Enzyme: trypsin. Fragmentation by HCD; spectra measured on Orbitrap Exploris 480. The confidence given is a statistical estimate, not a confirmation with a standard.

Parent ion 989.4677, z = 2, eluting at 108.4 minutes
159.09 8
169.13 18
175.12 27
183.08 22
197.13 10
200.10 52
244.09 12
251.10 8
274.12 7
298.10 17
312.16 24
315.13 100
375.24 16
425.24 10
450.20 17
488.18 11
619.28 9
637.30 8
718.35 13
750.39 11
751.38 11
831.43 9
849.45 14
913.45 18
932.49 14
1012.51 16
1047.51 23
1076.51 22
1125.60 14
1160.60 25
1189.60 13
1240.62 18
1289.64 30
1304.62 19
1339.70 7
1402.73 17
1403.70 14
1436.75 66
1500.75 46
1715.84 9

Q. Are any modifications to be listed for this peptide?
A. Yes; oxidation on M12.

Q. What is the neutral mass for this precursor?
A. From (m/z − 1.00728) × 2 we get 1976.921 Da.

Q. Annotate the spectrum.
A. 175.12 = y1 | 375.24 = y3 | 637.30 = y5 | 750.39 = y6 | 913.45 = y7 | 1076.51 = y8 | 1189.60 = y9 | 1304.62 = y10 | 1403.70 = y11 | 1500.75 = y12 | 200.10 = b2 | 315.13 = b3 | 849.45 = y7-CH4SO | 1012.51 = y8-CH4SO | 1125.60 = y9-CH4SO | 1240.62 = y10-CH4SO | 1339.70 = y11-CH4SO | 1436.75 = y12-CH4SO | 183.08 = b2-NH3 | 298.10 = b3-NH3 | 169.13 = internal PV-CO | 197.13 = internal PV | 244.09 = internal QD | 312.16 = internal PVD | 425.24 = internal PVDL

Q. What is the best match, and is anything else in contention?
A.
  AQDYPVDLYYLM(+15.99)DLSR	0.99

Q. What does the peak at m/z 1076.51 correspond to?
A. m/z 1076.51, ion y8, the last 8 residues (YYLMDLSR), charge 1+.

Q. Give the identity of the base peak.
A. m/z 315.13 corresponds to b3, i.e. the first 3 residues (AQD), charge 1+.

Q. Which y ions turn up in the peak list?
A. y1, y3, y5, y6, y7, y8, y9, y10, y11 and y12.